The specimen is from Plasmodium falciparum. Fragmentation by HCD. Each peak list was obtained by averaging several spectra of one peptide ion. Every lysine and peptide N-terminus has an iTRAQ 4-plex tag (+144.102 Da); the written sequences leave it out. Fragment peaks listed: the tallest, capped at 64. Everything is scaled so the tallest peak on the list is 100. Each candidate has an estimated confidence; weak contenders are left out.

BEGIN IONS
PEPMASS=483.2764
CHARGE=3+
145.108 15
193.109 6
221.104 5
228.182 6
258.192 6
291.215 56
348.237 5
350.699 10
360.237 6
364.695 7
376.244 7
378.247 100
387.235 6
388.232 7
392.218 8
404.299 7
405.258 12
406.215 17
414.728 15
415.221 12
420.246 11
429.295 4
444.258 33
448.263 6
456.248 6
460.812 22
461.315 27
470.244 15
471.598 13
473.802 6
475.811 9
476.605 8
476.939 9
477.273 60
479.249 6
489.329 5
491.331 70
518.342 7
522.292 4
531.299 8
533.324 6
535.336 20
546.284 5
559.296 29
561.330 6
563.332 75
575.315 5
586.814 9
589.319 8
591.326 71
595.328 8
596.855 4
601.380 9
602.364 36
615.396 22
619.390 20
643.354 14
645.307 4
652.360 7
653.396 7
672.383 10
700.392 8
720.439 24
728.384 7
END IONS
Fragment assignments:
291.215	y1
378.247	y2
491.331	y3
619.390	y4
720.439	y5
531.299	y8++
258.192	b1
387.235	b2
444.258	b3
591.326	b4
728.384	b5
364.695	b5++
415.221	b6++
479.249	b7++
360.237	y2-H2O
601.380	y4-H2O
602.364	y4-NH3
420.246	y6-H2O++
522.292	y8-H2O++
586.814	y9-H2O++
406.215	b6-H2O++
470.244	b7-H2O++
563.332	a4
700.392	a5
477.273	p-H2O+++
145.108	whole tag
Interpretation: LEGFHTQISK - secure
PTMs: only the fixed ones
Chemical formula: C60[13C]6H106N16[15N]2O18
Calculated monoisotopic mass: 1446.8074 Da
Explained intensity: 65%
Residues the ladder does not order: none